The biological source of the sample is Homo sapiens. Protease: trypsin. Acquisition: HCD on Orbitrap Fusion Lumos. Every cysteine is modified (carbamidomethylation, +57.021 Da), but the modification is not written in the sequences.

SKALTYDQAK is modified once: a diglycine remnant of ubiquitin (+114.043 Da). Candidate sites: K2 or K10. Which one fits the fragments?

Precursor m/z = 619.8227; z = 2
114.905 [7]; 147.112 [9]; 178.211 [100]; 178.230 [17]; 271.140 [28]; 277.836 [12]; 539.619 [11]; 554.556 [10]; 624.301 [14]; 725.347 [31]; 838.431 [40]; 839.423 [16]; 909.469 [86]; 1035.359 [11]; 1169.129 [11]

The modification lies on K2, hence SK[GG]ALTYDQAK. y6 at 725.347, y7 at 838.431 and y8 at 909.469 can be explained by K2 but not by K10.

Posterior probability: 99%
Ions assigned:
  147.112 y1
  624.301 y5
  725.347 y6
  838.431 y7
  909.469 y8